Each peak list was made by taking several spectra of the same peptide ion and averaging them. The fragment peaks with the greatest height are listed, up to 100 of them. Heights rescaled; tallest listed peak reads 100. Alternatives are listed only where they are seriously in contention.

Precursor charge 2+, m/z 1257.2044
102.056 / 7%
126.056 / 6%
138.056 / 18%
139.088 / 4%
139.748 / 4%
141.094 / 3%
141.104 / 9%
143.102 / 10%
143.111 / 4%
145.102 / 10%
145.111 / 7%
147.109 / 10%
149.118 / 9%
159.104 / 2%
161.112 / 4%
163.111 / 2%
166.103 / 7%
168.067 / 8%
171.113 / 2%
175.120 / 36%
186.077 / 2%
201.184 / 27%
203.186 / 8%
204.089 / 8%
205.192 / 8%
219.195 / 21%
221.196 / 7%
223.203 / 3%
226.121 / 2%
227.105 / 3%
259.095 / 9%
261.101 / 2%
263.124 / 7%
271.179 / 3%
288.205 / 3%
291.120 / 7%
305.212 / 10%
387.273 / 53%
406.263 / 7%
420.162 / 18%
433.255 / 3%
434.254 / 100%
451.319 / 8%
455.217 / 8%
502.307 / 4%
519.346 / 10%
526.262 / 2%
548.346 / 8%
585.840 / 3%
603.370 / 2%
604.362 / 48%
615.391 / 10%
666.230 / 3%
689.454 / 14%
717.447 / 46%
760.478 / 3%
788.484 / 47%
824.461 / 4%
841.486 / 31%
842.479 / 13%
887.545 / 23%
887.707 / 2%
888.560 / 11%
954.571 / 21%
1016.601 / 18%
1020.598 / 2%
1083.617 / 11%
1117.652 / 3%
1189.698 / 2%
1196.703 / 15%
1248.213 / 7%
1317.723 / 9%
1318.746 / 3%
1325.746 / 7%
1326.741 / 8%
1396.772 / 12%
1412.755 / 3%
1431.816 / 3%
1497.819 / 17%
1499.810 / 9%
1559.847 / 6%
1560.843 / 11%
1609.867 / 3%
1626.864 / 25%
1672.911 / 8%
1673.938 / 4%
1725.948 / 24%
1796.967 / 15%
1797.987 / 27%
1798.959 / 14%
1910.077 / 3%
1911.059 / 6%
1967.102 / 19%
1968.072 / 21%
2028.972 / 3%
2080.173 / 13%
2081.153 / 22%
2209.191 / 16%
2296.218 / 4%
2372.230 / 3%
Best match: (itraq8)-ELGLAVETAEIELPELDVLR - 99%
Residues the ladder does not order: P14-E15
Peaks accounted for: 102.056 -> imm. E | 171.113 -> internal LG | 175.120 -> y1 | 227.105 -> internal PE | 271.179 -> y2-NH3 | 288.205 -> y2 | 305.212 -> whole tag | 387.273 -> y3 | 406.263 -> a1 | 434.254 -> b1 | 455.217 -> internal PELD | 502.307 -> y4 | 519.346 -> a2 | 604.362 -> b3 | 615.391 -> y5 | 689.454 -> a4 | 717.447 -> b4 | 788.484 -> b5 | 824.461 -> y7-NH3 | 841.486 -> y7 | 842.479 -> y7+i | 887.545 -> b6 | 888.560 -> b6+i | 954.571 -> y8 | 1016.601 -> b7 | 1083.617 -> y9 | 1117.652 -> b8 | 1196.703 -> y10 | 1248.213 -> p-H2O^2 | 1317.723 -> b10 | 1318.746 -> b10+i | 1325.746 -> y11 | 1326.741 -> y11+i | 1396.772 -> y12 | 1497.819 -> y13 | 1559.847 -> b12 | 1560.843 -> b12+i | 1609.867 -> y14-NH3 | 1626.864 -> y14 | 1672.911 -> b13 | 1673.938 -> b13+i | 1725.948 -> y15 | 1796.967 -> y16 | 1797.987 -> y16+i | 1910.077 -> y17 | 1911.059 -> y17+i | 1967.102 -> y18 | 2080.173 -> y19 | 2081.153 -> y19+i

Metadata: The sample originates from Escherichia coli. Ion dissociation was performed by HCD.